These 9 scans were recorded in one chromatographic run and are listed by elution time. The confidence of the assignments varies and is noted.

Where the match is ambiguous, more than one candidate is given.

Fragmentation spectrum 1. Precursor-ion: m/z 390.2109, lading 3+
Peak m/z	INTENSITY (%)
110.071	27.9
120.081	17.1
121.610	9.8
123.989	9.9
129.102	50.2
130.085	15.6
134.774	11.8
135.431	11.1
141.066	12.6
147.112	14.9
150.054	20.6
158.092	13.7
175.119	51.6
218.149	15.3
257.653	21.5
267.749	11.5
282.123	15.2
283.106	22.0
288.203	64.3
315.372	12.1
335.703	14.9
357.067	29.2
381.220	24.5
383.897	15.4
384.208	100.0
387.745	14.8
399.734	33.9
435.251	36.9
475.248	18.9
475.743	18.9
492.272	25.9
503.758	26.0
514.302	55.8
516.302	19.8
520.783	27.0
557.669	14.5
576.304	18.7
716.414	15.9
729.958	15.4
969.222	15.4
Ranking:
1. QGNAQRPEIR (confidence 0.99)
PTMs: none
Elemental formula: C47H81N19O16
Calculated monoisotopic mass: 1167.6109 Da
Order not shown by the fragments: P7-E8
Peak identities:
384.21 precursor-H2O³⁺
288.20 y2
514.30 y4
175.12 y1
435.25 y7²⁺
399.73 y6²⁺
520.78 y9²⁺
492.27 y8²⁺
283.11 b3-NH3
257.65 y4²⁺
282.12 b3-H2O
335.70 y5²⁺
158.09 a2

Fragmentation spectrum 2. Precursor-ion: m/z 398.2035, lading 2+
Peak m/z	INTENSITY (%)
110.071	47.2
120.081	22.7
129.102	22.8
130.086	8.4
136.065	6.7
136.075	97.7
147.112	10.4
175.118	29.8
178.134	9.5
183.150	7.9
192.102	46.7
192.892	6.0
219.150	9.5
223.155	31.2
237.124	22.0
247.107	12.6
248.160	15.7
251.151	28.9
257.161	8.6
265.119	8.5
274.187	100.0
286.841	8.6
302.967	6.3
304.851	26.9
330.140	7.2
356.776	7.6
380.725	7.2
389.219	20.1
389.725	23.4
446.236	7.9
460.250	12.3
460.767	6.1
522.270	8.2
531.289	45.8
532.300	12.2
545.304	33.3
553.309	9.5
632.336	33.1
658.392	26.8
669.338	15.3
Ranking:
1. YTAADVR (confidence 0.99)
PTMs: none
Elemental formula: C34H54N10O12
Calculated monoisotopic mass: 794.3923 Da
Order not shown by the fragments: none
Peak identities:
274.19 y2
136.08 immonium Y
531.29 y5
632.34 y6
175.12 y1
237.12 a2
389.22 y3
247.11 b2-H2O
460.25 y4
257.16 y2-NH3
265.12 b2

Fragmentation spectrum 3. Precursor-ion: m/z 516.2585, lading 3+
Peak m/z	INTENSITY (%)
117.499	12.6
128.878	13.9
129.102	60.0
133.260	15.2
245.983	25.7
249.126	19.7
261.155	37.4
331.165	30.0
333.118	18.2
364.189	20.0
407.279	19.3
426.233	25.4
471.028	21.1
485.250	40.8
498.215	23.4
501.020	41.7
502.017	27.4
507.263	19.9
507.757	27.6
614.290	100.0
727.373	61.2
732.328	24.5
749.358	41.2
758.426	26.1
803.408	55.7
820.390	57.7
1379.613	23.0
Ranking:
1. KTFNSGNALESHNK (confidence 0.90)
PTMs: none
Elemental formula: C65H103N21O23
Calculated monoisotopic mass: 1545.7536 Da
Order not shown by the fragments: K1-N7, S11-H12, N13-K14
Peak identities:
614.29 y5
727.37 y6
129.10 y1-H2O
820.39 b8
749.36 b7
485.25 y4
261.16 y2
732.33 b7-NH3
364.19 y6²⁺

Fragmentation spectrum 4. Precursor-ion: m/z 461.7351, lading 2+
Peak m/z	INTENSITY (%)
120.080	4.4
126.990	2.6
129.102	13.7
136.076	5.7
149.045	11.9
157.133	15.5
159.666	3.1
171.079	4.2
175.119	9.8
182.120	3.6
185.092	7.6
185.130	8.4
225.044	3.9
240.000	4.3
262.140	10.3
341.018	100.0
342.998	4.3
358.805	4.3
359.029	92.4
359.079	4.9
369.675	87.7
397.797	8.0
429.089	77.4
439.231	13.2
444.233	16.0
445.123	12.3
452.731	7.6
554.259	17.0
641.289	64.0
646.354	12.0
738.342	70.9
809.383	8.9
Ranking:
1. IAPSDTYR (confidence 0.99)
PTMs: none
Elemental formula: C40H63N11O14
Calculated monoisotopic mass: 921.4556 Da
Order not shown by the fragments: T6-Y7
Peak identities:
369.68 y6²⁺
738.34 y6
641.29 y5
554.26 y4
157.13 a2
439.23 y3
175.12 y1
809.38 y7
185.13 b2
185.09 internal-PS
452.73 precursor-H2O²⁺
136.08 immonium Y

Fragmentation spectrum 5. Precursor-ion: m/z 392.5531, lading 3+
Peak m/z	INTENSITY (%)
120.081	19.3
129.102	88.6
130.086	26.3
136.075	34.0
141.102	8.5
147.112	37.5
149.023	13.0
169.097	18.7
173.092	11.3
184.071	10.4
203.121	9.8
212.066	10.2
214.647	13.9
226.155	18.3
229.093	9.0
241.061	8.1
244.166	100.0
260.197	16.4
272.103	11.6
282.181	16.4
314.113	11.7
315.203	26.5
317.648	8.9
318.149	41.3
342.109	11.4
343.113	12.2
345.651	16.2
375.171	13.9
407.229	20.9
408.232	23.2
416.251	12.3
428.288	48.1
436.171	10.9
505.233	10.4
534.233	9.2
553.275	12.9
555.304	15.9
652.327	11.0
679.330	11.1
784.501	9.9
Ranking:
1. KM(ox)GSGGLITPAK (confidence 0.85)
2. none of these (confidence 0.15)
PTMs: oxidation on M2
Elemental formula: C50H90N14O16S
Calculated monoisotopic mass: 1174.6380 Da
Order not shown by the fragments: K1-G6, P10-A11
Peak identities:
129.10 y1-H2O
147.11 y1
315.20 y3
130.09 y1-NH3
416.25 y4
534.23 b6

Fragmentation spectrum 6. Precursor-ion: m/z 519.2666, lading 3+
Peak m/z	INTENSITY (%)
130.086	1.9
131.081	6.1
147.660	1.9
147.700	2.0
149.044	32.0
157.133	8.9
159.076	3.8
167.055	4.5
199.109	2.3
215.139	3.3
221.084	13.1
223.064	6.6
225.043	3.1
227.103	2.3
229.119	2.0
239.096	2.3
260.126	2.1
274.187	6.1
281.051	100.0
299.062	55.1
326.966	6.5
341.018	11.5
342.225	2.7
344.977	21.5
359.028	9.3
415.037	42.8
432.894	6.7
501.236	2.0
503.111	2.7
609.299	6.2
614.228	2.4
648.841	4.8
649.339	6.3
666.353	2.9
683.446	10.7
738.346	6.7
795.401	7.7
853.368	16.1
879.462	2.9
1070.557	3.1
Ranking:
1. SATPEEEEPPKLTK (confidence 0.90)
PTMs: none
Elemental formula: C67H110N16O26
Calculated monoisotopic mass: 1554.7777 Da
Order not shown by the fragments: S1-A2, P4-E5, P9-K14
Peak identities:
683.45 y6
432.89 y11³⁺
649.34 y11²⁺+i
131.08 a2
648.84 y11²⁺
159.08 b2
1070.56 y9
342.23 y6²⁺
260.13 b3
130.09 y1-NH3

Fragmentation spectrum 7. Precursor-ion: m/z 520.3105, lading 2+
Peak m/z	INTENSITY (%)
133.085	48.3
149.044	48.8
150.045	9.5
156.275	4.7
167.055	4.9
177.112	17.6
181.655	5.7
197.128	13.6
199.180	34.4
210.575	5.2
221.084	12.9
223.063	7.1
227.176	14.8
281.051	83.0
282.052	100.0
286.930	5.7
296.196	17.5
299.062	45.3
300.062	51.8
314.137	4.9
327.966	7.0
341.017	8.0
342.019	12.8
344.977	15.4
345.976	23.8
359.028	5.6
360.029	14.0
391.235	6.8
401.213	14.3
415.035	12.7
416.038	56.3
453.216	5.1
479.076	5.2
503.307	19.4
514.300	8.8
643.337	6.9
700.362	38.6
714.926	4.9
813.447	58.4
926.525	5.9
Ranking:
1. LLLGEIPER (confidence 0.99)
PTMs: none
Elemental formula: C47H82N12O14
Calculated monoisotopic mass: 1038.6073 Da
Order not shown by the fragments: P7-R9
Peak identities:
813.45 y7
700.36 y6
199.18 a2
227.18 b2
401.21 y3
514.30 y4
643.34 y5
926.53 y8

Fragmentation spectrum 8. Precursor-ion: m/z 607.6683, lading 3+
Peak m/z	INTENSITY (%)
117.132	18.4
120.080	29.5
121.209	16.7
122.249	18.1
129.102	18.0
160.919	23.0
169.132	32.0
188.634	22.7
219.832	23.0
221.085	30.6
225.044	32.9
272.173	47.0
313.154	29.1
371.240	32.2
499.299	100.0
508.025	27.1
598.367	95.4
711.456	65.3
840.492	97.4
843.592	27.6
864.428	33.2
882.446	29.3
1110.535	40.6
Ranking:
1. KVFESFGSVELVQVPR (confidence 0.90)
PTMs: none
Elemental formula: C84H133N21O24
Calculated monoisotopic mass: 1819.9832 Da
Order not shown by the fragments: K1-S8, P15-R16
Peak identities:
499.30 y4
840.49 y7
598.37 y5
711.46 y6
272.17 y2
1110.54 b10
864.43 b8-H2O
371.24 y3
120.08 immonium F
882.45 b8

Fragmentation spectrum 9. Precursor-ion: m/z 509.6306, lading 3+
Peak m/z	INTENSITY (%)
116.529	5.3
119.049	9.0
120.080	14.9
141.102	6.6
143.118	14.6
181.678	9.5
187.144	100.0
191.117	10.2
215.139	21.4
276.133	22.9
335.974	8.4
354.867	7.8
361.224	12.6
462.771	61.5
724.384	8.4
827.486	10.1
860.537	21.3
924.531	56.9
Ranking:
1. TLAFGIPAIM(ox)HVLK (confidence 0.60)
2. none of these (confidence 0.40)
Peak identities:
187.14 a2
462.77 y8²⁺
924.53 y8
276.13 internal-AFG
215.14 b2
860.54 y8-CH4SO
120.08 immonium F
827.49 y7

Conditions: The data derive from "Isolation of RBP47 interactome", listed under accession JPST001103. The sample was prepared from Arabidopsis thaliana. The study asks whether the stress granule protein TSN acts as a scaffold for stress granule composition in Arabidopsis. GFP-RBP47 protein complexes were immunoprecipitated from leaves of wild-type and tsn1 tsn2 double knockout plants under normal (23°C) or heat stress (39°C, 60 min) conditions. Free-GFP plants were the control, with two biological replicates. Conditions of this sample: material: leaf; extract: anti-GFP immunoprecipitate, on-bead tryptic digest. Enzymatic digestion was performed using trypsin. Mass spectrometer: LTQ Orbitrap.